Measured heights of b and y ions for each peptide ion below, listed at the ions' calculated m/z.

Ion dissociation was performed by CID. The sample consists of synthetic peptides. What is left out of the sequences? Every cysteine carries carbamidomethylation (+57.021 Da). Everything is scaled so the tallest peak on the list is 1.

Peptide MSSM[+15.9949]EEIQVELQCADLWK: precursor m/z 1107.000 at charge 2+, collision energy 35
<333.19, 0.03> y2
<446.28, 0.05> y3
<561.30, 0.11> y4
<582.19, 0.03> b5
<631.32, 0.05> y10++
<632.34, 0.11> y5
<711.23, 0.05> b6
<792.37, 0.34> y6
<824.32, 0.16> b7
<920.43, 0.29> y7
<952.38, 0.16> b8
<954.45, 0.03> y15++
<1033.51, 0.50> y8
<1041.48, 0.05> y17++
<1051.44, 0.42> b9
<1162.56, 1.00> y9
<1180.49, 0.16> b10
<1261.62, 0.45> y10
<1293.57, 0.21> b11
<1389.68, 0.58> y11
<1421.63, 0.16> b12
<1502.77, 0.26> y12
<1581.66, 0.08> b13
<1631.81, 0.13> y13
<1652.70, 0.08> b14
<1760.85, 0.08> y14
<1767.72, 0.05> b15
<1880.81, 0.11> b16

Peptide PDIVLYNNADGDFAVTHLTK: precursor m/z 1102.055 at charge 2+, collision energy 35
<326.17, 0.17> b3
<361.24, 0.06> y3
<425.24, 0.24> b4
<498.30, 0.12> y4
<538.32, 0.34> b5
<599.35, 0.56> y5
<602.30, 0.04> y11++
<637.82, 0.04> y12++
<698.42, 0.19> y6
<701.39, 0.27> b6
<751.87, 0.04> y14++
<769.46, 0.20> y7
<815.43, 0.11> b7
<833.40, 0.09> y15++
<889.94, 0.13> y16++
<916.53, 0.64> y8
<921.94, 0.05> b17++
<929.47, 0.12> b8
<939.47, 0.26> y17++
<996.02, 0.47> y18++
<1000.51, 0.16> b9
<1029.00, 0.13> b19++
<1031.55, 0.10> y9
<1053.53, 0.06> y19++
<1088.57, 1.00> y10
<1115.54, 0.24> b10
<1172.56, 0.01> b11
<1203.60, 0.44> y11
<1274.64, 0.38> y12
<1287.59, 0.39> b12
<1388.68, 0.39> y13
<1434.65, 0.06> b13
<1502.72, 0.72> y14
<1505.69, 0.12> b14
<1604.76, 0.15> b15
<1665.79, 0.70> y15
<1705.81, 0.05> b16
<1778.87, 0.23> y16
<1842.87, 0.06> b17
<1877.94, 0.02> y17
<1955.95, 0.04> b18

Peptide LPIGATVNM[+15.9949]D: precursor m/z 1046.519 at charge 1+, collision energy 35
<324.23, 0.02> b3
<381.25, 0.02> b4
<395.12, 0.41> y3
<452.29, 0.20> b5
<494.19, 0.07> y4
<553.33, 0.35> b6
<595.24, 0.40> y5
<652.40, 1.00> b7
<666.28, 0.09> y6
<723.30, 0.83> y7
<766.45, 0.88> b8
<836.38, 0.50> y8
<913.48, 0.56> b9
<933.43, 0.63> y9

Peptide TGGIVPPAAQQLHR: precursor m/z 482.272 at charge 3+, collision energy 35
<159.08, 0.03> b2
<216.10, 0.05> b3
<329.18, 0.13> b4
<428.25, 0.07> b5
<509.28, 0.51> y9++
<558.82, 1.00> y10++
<615.36, 0.07> y11++
<643.87, 0.34> y12++
<672.38, 0.08> y13++